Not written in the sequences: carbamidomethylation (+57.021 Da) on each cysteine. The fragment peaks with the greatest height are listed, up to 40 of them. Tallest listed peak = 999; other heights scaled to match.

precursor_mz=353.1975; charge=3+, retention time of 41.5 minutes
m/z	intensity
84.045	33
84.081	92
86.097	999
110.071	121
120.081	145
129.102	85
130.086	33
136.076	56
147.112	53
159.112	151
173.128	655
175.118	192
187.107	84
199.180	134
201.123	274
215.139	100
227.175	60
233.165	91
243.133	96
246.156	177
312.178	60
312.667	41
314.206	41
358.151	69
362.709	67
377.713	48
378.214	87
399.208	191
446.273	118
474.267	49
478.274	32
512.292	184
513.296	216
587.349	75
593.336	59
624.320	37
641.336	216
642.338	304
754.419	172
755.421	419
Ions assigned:
y1+ +R	175.118
y2+ +A	246.156
y4+ +LD	474.267
y5+ +I	587.349
y6++ +H	362.709
internal GYH	358.151
Imm-L/I	86.097
Imm-H	110.071
Imm-Y	136.076
Match: LGYHILDAR, 0.99
Modifications: none
Molecular formula: C48H76N14O13
Intensity explained: 30%
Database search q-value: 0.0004
Protein match: N-acetyltransferase domain-containing protein (100118005, A0A7M7QWP9)
Residues: 177-185
Neutral mass: 1056.571 Da
Order not fixed by the main ion series: L1-Y3, L6-D7
Likely co-fragmented peptide: VSILEISHR, 3+, precursor 351.87. Ions: b2+ 187.107, y2+ 312.178, y3+ 399.208, y4+ 512.292, y5+ 641.336, y6+ 754.419

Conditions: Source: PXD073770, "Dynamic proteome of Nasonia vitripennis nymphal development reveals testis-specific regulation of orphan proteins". The sample comes from Nasonia vitripennis. The protease used was trypsin. Data were collected on Q Exactive HF.